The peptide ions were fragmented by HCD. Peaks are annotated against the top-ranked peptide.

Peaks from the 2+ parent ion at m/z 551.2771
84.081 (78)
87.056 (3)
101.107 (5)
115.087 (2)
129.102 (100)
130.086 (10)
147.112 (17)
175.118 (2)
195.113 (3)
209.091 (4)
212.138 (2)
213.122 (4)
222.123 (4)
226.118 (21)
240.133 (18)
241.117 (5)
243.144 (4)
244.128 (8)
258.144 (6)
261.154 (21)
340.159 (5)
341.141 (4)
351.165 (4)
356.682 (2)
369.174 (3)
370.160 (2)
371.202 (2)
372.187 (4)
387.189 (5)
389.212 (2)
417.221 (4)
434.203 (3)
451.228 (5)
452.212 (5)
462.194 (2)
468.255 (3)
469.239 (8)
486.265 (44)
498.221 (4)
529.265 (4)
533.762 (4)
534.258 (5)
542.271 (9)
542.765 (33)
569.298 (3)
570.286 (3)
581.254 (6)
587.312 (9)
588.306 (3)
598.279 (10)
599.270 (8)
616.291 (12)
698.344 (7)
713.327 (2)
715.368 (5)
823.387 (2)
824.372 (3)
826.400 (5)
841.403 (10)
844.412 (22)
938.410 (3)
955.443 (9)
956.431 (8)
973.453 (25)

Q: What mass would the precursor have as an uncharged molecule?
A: The value is 1100.540 Da, the product of (m/z − 1.00728) and 2.

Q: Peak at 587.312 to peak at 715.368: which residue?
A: Gap of 128.056 observed, consistent with residue mass 128.059 for glutamine (Q).

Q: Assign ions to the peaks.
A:
129.102  y1-H2O
84.081  imm. K-NH3
486.265  y4
542.765  precursor-NH3^2
973.453  y8
844.412  y7
261.154  y2
226.118  int PQ
240.133  b2-H2O
147.112  y1
616.291  b5
130.086  y1-NH3
598.279  b5-H2O
841.403  b7
542.271  precursor-H2O^2
587.312  y5
955.443  b8
956.431  y8-NH3
469.239  y4-NH3
599.270  b5-NH3
244.128  y2-NH3
698.344  y6-NH3
258.144  b2
241.117  b2-NH3
340.159  int PQN
826.400  y7-H2O
715.368  y6
101.107  a1
387.189  b3
498.221  b4-NH3
243.144  y2-H2O
372.187  y3-NH3
369.174  b3-H2O
468.255  y4-H2O
824.372  b7-NH3
569.298  y5-H2O
570.286  y5-NH3
938.410  b8-NH3
87.056  imm. N
823.387  b7-H2O
371.202  y3-H2O
370.160  b3-NH3
389.212  y3

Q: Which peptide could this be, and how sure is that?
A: KEEQTPQNK
How sure: high, 99%